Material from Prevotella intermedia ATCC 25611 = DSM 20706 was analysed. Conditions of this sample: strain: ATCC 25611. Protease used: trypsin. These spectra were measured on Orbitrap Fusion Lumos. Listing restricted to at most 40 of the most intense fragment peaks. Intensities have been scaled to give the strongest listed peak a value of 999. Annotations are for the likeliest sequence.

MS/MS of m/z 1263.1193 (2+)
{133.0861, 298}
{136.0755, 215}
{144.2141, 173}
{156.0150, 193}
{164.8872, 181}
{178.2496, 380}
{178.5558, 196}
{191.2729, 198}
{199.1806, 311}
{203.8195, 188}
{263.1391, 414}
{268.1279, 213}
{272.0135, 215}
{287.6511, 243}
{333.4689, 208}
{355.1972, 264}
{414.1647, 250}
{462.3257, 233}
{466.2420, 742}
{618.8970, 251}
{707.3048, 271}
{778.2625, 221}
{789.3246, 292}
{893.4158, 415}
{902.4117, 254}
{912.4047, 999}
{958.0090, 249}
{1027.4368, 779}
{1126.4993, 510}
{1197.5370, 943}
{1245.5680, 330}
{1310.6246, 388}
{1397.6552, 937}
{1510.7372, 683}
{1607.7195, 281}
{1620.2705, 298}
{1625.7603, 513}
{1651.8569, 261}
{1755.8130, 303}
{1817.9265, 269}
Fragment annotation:
466.2420	y4
912.4047	y8
1027.4368	y9 +D
1126.4993	y10 +V
1197.5370	y11 +A
1310.6246	y12 +L
1397.6552	y13 +S
1510.7372	y14 +L
1625.7603	y15 +D
199.1806	a2
136.0755	imm Y
Best match: LISTAGDIEDLSLAVDTETDYAGR (confidence 90%)
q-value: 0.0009
Observed mass: 2524.224 Da
Cleavage: one end was not made by the enzyme
Residues whose order the peaks leave open: L1-E9, T17-D20, Y21-R24